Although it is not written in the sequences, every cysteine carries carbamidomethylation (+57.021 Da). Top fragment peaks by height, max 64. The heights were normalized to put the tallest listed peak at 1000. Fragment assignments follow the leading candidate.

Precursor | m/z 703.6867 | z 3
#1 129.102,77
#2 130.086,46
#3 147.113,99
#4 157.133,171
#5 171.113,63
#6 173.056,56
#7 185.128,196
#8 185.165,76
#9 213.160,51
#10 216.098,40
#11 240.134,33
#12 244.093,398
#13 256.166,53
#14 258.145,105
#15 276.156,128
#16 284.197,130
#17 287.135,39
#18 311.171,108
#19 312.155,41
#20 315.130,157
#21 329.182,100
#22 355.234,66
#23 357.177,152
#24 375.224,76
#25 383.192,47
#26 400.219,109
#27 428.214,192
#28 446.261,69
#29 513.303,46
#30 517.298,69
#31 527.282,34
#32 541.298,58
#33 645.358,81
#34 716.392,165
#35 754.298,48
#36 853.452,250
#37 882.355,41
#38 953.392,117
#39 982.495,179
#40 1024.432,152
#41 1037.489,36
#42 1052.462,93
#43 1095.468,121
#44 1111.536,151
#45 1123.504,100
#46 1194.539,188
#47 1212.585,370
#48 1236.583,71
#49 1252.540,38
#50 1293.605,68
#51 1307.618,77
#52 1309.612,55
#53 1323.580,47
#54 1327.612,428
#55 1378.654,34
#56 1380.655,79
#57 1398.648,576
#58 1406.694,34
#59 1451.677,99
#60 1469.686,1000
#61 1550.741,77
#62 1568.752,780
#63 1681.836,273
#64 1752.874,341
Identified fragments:
147.113  y1
276.156  y2
375.224  y3
446.261  y4
517.298  y5
645.358  y6
716.392  y7
853.452  y8
982.495  y9
1111.536  y10
1212.585  y11
1327.612  y12
1398.648  y13
1469.686  y14
1568.752  y15
1681.836  y16
1752.874  y17
173.056  b2
244.093  b3
357.177  b4
428.214  b5
541.298  b6
129.102  y1-H2O
130.086  y1-NH3
258.145  y2-H2O
1309.612  y12-H2O
1451.677  y14-H2O
1550.741  y15-H2O
216.098  a3
329.182  a4
400.219  a5
513.303  a6
157.133  internal-AI-CO
171.113  internal-VA
185.128  internal-AI
185.165  internal-IV-CO
213.160  internal-IV
256.166  internal-AIA
284.197  internal-AIV
355.234  internal-AIVA
Suggested sequence: GDAIAIVAADTEEHAQAAVEK (confidence 99%)
Mods: none | Molecular formula: C89H145N25O34 | Precursor mass error: -0.1 ppm | Cleavages seen: 19 of 20 | Observed mass: 2108.038 Da | Order not shown by the fragments: G1-D2

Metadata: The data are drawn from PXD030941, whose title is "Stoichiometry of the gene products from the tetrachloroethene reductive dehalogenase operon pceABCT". Proteolysis: trypsin. Tandem mass spectra were obtained on Orbitrap Exploris 480.